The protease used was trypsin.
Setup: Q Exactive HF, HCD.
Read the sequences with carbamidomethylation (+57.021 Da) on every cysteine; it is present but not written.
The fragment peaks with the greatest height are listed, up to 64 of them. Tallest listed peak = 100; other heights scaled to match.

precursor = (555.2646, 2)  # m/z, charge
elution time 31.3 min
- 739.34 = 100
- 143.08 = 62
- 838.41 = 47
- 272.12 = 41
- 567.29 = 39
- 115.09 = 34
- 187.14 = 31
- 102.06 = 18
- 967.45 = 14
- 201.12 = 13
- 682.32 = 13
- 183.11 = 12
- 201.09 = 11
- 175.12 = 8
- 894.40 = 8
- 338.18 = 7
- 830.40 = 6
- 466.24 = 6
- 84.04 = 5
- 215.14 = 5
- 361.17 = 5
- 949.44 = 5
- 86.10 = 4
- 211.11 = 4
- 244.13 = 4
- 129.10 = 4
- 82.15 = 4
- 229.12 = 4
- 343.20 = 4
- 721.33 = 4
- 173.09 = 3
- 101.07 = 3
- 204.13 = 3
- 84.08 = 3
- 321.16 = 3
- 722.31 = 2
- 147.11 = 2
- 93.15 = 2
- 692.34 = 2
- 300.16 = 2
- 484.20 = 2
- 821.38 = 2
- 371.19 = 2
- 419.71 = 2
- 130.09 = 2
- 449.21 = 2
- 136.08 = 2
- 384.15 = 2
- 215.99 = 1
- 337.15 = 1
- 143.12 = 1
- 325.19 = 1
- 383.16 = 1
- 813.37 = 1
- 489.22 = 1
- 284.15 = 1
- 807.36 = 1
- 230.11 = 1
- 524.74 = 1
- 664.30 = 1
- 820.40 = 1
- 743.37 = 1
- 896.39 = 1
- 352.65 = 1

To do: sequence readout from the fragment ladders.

The neutral mass calculated from the precursor m/z 555.2646 and charge 2+ is 1108.515 Da.

We read the y series from the C-terminus, starting from water plus a proton (19.018):
y1 175.12: +156.10 = R
y2 338.18: +163.06 = Y
y3 466.24: +128.06 = Q
y4 567.29: +101.05 = T
y5 682.32: +115.03 = D
y6 739.34: +57.02 = G
y7 838.41: +99.07 = V
y8 967.45: +129.04 = E
Interval from the last y ion to the full peptide (MH+): 142.07 = maybe A + A

The b ions, taken from the N-terminus, build up from a proton (1.007):
b2 143.08: +142.07 = maybe A + A
b3 272.12: +129.04 = E
b4 371.19: +99.07 = V

Sequence with mass gaps: {142.07}EVGDTQYR.

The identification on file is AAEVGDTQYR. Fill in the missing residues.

AA weighs 142.074, for the gap of 142.07.
Peptide mass: 1108.515 Da (calculated).

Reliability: 99%
Annotated peaks: imm(E-H2O) at 84.04; imm(Q) at 101.07; imm(E) at 102.06; a2 at 115.09; imm(Y) at 136.08; b2 at 143.08; int. AE-CO at 173.09; y1 at 175.12; int. AE at 201.09; int. EV-CO at 201.12; int. EV-H2O at 211.11; int. EV at 229.12; int. TQ at 230.11; a3 at 244.13; b3 at 272.12; int. AEV at 300.16; y2-NH3 at 321.16; y2 at 338.18; a4 at 343.20; y6-H2O(2+) at 361.17; b4 at 371.19; y7(2+) at 419.71; y3-NH3 at 449.21; y3 at 466.24; y4 at 567.29; y5-H2O at 664.30; y5 at 682.32; y6-H2O at 721.33; y6-NH3 at 722.31; y6 at 739.34; y7-H2O at 820.40; y7-NH3 at 821.38; y7 at 838.41; y8-H2O at 949.44; y8 at 967.45